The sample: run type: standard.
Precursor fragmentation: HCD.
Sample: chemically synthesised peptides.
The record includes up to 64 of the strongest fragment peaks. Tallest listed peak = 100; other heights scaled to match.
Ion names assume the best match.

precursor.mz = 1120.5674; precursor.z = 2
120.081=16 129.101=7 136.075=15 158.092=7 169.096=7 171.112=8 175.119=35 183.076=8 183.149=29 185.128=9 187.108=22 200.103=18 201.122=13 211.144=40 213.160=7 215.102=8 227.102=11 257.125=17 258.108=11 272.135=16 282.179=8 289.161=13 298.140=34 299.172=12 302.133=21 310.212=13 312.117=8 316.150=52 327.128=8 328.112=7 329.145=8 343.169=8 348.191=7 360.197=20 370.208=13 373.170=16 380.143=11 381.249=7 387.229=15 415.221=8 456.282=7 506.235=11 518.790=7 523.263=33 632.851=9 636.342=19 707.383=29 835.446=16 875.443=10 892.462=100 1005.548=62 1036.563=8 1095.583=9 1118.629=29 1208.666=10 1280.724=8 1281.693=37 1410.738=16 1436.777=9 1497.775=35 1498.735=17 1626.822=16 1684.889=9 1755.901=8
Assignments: 175.12 = y1 | 289.16 = y2 | 360.20 = y3 | 523.26 = y4 | 636.34 = y5 | 707.38 = y6 | 835.45 = y7 | 892.46 = y8 | 1005.55 = y9 | 1118.63 = y10 | 1281.69 = y11 | 1410.74 = y12 | 1497.78 = y13 | 1626.82 = y14 | 201.12 = b2 | 316.15 = b3 | 415.22 = b4 | 158.09 = y1-NH3 | 272.14 = y2-NH3 | 343.17 = y3-NH3 | 506.24 = y4-NH3 | 875.44 = y8-NH3 | 298.14 = b3-H2O | 171.11 = int(VA) | 185.13 = int(AL) | 187.11 = int(DV-CO) | 200.10 = int(AQ) | 215.10 = int(DV) | 257.13 = int(GQA) | 258.11 = int(QE) | 299.17 = int(VAQ) | 302.13 = int(SDV) | 329.15 = int(AQE) | 348.19 = int(ALY) | 370.21 = int(IGQA) | 373.17 = int(SDVA) | 380.14 = int(SEY) | 136.08 = immonium Y
Sequence: LSDVAQESEYLIGQALYANR
Posterior probability: 99%
Mods: none
Chemical formula: C98H154N26O34
Theoretical neutral mass: 2239.1121 Da
Matched intensity: 73%
Bond coverage: 17 of 19
Observed mass: 2239.120 Da
Order not shown by the fragments: L1-S2, A5-Q6